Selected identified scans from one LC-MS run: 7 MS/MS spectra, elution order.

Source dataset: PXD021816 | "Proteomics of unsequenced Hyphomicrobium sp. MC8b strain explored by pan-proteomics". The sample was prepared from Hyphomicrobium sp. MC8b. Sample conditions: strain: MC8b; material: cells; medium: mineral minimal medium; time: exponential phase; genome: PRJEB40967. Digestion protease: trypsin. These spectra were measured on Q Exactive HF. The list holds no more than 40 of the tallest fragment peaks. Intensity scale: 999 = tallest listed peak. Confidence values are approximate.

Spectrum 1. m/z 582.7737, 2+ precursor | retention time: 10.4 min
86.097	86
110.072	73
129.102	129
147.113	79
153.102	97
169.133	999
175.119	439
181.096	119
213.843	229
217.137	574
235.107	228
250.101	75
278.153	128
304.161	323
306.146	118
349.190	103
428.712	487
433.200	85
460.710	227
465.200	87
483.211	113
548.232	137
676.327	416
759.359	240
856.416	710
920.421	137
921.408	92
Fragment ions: 175.119 y1 +R | 304.161 y2 +E | 433.200 y3 +E | 548.232 y4 +D | 676.327 y5 +K | 920.421 y7 +PM(+15.99) | 460.710 y7++ | 759.359 y6-CH4SO | 856.416 y7-CH4SO | 428.712 y7-CH4SO++ | 217.137 a2 | 86.097 imm. L/I
Rank 1: LMPM(+15.99)KDEER (almost certain)
Bond coverage: 6 of 8
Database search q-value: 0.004

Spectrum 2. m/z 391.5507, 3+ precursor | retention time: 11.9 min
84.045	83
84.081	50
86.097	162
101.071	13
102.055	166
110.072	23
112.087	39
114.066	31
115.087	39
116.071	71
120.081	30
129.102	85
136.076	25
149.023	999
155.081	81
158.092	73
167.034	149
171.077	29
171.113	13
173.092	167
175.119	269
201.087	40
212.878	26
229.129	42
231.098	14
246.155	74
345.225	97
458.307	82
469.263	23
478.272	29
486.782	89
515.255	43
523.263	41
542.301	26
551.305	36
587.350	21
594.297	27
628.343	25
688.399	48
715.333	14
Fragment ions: 175.119 y1 +R | 246.155 y2 +A | 345.225 y3 +V | 458.307 y4 +I | 587.350 y5 +E | 688.399 y6 +T | 486.782 y8++ +QR | 551.305 y9++ +E | 201.087 b2 +AE | 715.333 b6 | 158.092 y1-NH3 | 229.129 y2-NH3 | 478.272 y8-NH3++ | 542.301 y9-H2O++ | 173.092 a2 | 515.255 internal EQRT | 84.045 imm. E-H2O | 86.097 imm. L/I | 101.071 imm. Q | 102.055 imm. E | 112.087 imm. R-NH3
Rank 1: AEQRTEIVAR (almost certain)
Bond coverage: 8 of 9
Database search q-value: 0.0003

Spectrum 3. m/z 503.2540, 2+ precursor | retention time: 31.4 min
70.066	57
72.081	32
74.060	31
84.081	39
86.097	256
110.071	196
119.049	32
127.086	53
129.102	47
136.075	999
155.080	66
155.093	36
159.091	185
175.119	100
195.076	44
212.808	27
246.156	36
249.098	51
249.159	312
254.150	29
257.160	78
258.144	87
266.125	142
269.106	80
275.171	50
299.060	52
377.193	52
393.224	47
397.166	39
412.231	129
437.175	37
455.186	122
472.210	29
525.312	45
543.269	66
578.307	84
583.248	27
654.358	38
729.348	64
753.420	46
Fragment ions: 275.171 y2 +QK | 412.231 y3 +H | 543.269 y4 +M | 729.348 y5 +W | 129.102 y1-H2O | 257.160 y2-H2O | 258.144 y2-NH3 | 249.159 a2 | 266.125 internal HQ | 269.106 internal MH | 397.166 internal MHQ | 455.186 internal WMH | 583.248 internal WMHQ | 84.081 imm. K-NH3 | 86.097 imm. L/I | 110.071 imm. H | 136.075 imm. Y | 159.091 imm. W
Rank 1: YLWMHQK (highly likely)
Bond coverage: 4 of 6
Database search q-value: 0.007

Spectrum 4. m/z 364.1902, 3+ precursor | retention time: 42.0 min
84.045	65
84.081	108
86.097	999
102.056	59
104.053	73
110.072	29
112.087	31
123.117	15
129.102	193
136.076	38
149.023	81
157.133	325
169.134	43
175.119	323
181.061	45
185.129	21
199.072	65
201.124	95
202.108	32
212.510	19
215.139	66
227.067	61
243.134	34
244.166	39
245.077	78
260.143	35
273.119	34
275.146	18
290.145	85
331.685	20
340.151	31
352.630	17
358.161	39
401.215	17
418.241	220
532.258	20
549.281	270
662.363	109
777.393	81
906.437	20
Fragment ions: 175.119 y1 +R | 290.145 y2 +D | 418.241 y3 +K | 549.281 y4 +M | 275.146 y4++ | 662.363 y5 +L | 331.685 y5++ | 777.393 y6 +D | 906.437 y7 +E | 185.129 b2 +AL | 401.215 b7++ | 273.119 y2-NH3 | 532.258 y4-NH3 | 157.133 a2 | 215.139 internal LE-CO | 227.067 internal ED-H2O | 243.134 internal LE | 245.077 internal ED | 260.143 internal MK | 340.151 internal LED-H2O | 358.161 internal LED | 84.045 imm. E-H2O | 84.081 imm. K-NH3 | 86.097 imm. L/I | 102.056 imm. E | 104.053 imm. M | 112.087 imm. R-NH3
Rank 1: ALEDLMKDR (almost certain)
Bond coverage: 7 of 8
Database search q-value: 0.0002

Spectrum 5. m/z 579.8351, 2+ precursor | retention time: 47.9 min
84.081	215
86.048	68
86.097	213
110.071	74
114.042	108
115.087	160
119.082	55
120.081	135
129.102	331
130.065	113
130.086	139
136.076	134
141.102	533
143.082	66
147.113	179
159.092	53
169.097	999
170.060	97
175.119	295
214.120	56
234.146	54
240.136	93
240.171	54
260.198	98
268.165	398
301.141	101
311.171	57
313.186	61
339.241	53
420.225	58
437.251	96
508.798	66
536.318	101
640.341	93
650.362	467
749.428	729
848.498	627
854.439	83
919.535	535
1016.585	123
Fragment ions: 175.119 y1 +R | 437.251 y3 +YV | 536.318 y4 +V | 650.362 y5 +N | 749.428 y6 +V | 848.498 y7 +V | 919.535 y8 +A | 1016.585 y9 +P | 508.798 y9++ | 143.082 b2 +AA | 240.136 b3 +P | 311.171 b4 +A | 420.225 y3-NH3 | 115.087 a2 | 141.102 internal AP-CO | 169.097 internal AP | 214.120 internal VN | 268.165 internal PAV | 313.186 internal VVN | 136.076 imm. Y
Rank 1: AAPAVVNVYVR (almost certain)
Bond coverage: 8 of 10
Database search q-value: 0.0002

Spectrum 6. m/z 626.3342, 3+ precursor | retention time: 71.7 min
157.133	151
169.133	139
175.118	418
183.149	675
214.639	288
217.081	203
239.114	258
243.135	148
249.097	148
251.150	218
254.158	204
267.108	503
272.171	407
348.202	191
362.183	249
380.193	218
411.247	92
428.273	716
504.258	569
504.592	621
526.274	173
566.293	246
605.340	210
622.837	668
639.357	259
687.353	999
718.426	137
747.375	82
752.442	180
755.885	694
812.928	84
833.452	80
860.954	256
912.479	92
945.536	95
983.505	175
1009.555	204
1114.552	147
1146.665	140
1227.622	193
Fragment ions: 175.118 y1 +R | 272.171 y2 +P | 428.273 y3 +R | 214.639 y3++ | 566.293 y9++ | 622.837 y10++ +I | 687.353 y11++ +E | 755.885 y12++ +H | 860.954 y14++ +PI | 411.247 y3-NH3 | 526.274 y4-NH3 | 639.357 y5-NH3 | 752.442 y6-NH3 | 912.479 y7-NH3 | 983.505 y8-NH3 | 1114.552 y9-NH3 | 1227.622 y10-NH3 | 747.375 y12-NH3++ | 239.114 internal HE-CO | 243.135 internal EI | 249.097 internal HE-H2O | 251.150 internal IH | 267.108 internal HE | 348.202 internal PIH | 362.183 internal IHE-H2O | 380.193 internal IHE
Rank 1: GVPIHEIMAC(+57.02)ILDRPR (almost certain)
Bond coverage: 8 of 15
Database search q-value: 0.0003

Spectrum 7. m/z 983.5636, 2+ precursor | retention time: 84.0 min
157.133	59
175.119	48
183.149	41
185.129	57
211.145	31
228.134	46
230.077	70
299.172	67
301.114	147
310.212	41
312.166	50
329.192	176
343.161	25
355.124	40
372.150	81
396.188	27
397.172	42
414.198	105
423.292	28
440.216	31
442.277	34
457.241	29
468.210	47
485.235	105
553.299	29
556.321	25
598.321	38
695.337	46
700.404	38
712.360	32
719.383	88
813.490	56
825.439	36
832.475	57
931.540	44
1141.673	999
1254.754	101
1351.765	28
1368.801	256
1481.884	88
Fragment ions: 175.119 y1 +R | 329.192 y3 +PG | 442.277 y4 +I | 556.321 y5 +N | 719.383 y6 +Y | 832.475 y7 +I | 931.540 y8 +V | 1141.673 y10 +PI | 1254.754 y11 +I | 1368.801 y12 +N | 1481.884 y13 +I | 185.129 b2 +AI | 299.172 b3 +N | 414.198 b4 +D | 485.235 b5 +A | 598.321 b6 +I | 712.360 b7 +N | 825.439 b8 +I | 312.166 y3-NH3 | 1351.765 y12-NH3 | 396.188 b4-H2O | 397.172 b4-NH3 | 468.210 b5-NH3 | 695.337 b7-NH3 | 157.133 a2 | 457.241 a5 | 183.149 internal IP-CO | 211.145 internal IP | 228.134 internal IN | 230.077 internal ND | 301.114 internal NDA | 310.212 internal PIV | 343.161 internal IND | 700.404 internal PIVIYN
Rank 1: AINDAINIPIVIYNIPGR (almost certain)
Bond coverage: 14 of 17
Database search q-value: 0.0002